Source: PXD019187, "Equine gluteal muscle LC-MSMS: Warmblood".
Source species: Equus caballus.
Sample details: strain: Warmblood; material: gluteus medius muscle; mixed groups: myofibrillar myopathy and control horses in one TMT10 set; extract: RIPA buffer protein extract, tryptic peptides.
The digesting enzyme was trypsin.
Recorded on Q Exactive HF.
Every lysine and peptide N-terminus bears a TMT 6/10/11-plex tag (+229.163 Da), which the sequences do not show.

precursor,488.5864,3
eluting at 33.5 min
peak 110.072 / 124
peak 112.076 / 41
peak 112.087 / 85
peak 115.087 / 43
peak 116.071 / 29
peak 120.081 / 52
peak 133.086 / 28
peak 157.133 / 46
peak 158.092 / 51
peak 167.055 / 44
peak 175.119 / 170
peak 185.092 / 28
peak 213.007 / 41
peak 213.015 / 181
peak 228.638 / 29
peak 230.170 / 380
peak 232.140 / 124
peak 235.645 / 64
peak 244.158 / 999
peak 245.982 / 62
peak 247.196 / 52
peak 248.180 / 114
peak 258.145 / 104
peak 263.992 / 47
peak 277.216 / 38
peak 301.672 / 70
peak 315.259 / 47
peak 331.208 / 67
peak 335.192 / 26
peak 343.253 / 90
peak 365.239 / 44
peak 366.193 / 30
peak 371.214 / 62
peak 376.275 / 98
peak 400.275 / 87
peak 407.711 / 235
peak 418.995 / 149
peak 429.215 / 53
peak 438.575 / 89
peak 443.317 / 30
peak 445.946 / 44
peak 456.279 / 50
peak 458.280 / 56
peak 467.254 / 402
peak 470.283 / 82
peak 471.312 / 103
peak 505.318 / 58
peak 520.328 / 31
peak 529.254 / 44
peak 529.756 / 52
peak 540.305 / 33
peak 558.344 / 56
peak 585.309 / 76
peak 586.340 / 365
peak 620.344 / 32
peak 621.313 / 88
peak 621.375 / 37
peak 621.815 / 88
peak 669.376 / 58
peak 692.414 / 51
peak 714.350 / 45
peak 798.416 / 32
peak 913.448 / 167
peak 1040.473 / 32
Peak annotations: y1+ +R = 175.119, y2+ +G = 232.140, y4++ +VR = 244.158, y5++ +D = 301.672, y6++ +E = 366.193, b1+ +L = 343.253, b2+ +G = 400.275, b3+ +A = 471.312, b4+ +D = 586.340, y1-NH3+ = 158.092, y3-NH3+ = 371.214, y4-NH3+ = 470.283, y4-NH3++ = 235.645, y5-NH3+ = 585.309, y6-NH3+ = 714.350, b5-CH4SO+ = 669.376, b6-CH4SO+ = 798.416, b7-CH4SO+ = 913.448, a1+ = 315.259, a3+ = 443.317, a4+ = 558.344, precursor-CH4SO+++ = 467.254, imm(R-NH3) = 112.087, intact tag = 230.170
Ranking:
1. LGADM(ox)EDVRGR [0.99]
Mods: oxidation on M5; Formula: C56[13C]4H103N18[15N]O21S; Error: -1.9 ppm; Matched intensity: 59%; Protein match: Apolipoprotein E (APOE, F6VBP9); Neutral mass: 1462.737 Da; Stretches of unproven order: V8-R9